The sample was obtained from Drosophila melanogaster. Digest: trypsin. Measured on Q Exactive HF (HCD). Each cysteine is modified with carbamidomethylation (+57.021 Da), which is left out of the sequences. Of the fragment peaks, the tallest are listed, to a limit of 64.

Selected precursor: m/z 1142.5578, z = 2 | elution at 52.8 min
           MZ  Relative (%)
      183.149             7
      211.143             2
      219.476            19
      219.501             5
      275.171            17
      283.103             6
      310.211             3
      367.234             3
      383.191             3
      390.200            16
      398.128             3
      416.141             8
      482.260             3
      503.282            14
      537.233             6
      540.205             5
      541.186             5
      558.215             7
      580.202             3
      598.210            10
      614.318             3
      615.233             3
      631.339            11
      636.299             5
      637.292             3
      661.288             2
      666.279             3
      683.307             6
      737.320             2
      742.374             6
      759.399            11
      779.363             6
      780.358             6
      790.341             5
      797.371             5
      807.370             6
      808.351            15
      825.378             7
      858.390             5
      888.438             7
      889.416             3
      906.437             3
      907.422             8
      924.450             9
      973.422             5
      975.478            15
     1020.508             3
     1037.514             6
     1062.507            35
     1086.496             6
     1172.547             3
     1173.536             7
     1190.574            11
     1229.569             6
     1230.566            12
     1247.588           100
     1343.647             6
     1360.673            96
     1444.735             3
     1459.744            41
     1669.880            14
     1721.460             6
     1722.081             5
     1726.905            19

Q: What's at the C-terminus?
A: Residue: lysine (K).

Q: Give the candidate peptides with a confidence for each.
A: AAEGNDGPIVLGQSSEQQLDGAK
Certainty: confident
Other contenders: none found

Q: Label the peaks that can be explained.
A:
- int. PI-28, 183.149
- int. PI, 211.143
- y3, 275.171
- int. PIV, 310.211
- int. GPIV, 367.234
- int. DGPI, 383.191
- y4, 390.200
- int. EGND, 416.141
- y5, 503.282
- b6-18, 540.205
- b6-17, 541.186
- b6, 558.215
- b7-17, 598.210
- y6-17, 614.318
- b7, 615.233
- y6, 631.339
- y7-17, 742.374
- y7, 759.399
- b9-18, 807.370
- b9-17, 808.351
- b9, 825.378
- y8, 888.438
- b10-18, 906.437
- b10-17, 907.422
- b10, 924.450
- y9, 975.478
- b11-17, 1020.508
- b11, 1037.514
- y10, 1062.507
- y11-18, 1172.547
- y11-17, 1173.536
- y11, 1190.574
- y12-18, 1229.569
- y12-17, 1230.566
- y12, 1247.588
- y13-17, 1343.647
- y13, 1360.673
- y14, 1459.744
- y16, 1669.880
- y17, 1726.905

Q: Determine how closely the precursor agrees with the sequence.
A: By calculation the m/z is 1142.5562, which means an error of +1.4 ppm.

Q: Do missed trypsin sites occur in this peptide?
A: Missed cleavages: none.